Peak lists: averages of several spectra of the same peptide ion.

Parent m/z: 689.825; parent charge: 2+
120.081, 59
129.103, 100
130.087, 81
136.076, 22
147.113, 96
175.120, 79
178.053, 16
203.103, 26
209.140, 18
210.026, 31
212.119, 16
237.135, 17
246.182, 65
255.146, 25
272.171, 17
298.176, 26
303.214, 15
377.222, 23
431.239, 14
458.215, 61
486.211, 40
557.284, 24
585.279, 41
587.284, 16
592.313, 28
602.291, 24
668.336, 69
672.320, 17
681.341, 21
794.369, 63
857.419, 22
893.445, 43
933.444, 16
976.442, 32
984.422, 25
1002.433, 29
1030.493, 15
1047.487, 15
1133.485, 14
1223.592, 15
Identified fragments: y1 +K (147.113), y2 +V (246.182), y3 +M (377.222), y5 +NT (592.313), y7 +SD (794.369), y8 +V (893.445), y9 +H (1030.493), b4 (486.211), b5 +V (585.279), b6 +S (672.320), b9 +DNT (1002.433), b10 +M (1133.485), y1-18 (129.103), y1-17 (130.087), b9-18 (984.422), a4 (458.215), a5 (557.284), int(HV-28) (209.140), int(HV) (237.135), immonium F (120.081)
Candidate: FSNHVSDNTMVK (prob. 0.99)
Calculated mass: 1377.6347 Da | Bond coverage: 8 of 11

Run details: Taxonomy: Escherichia coli. Frag. method: HCD.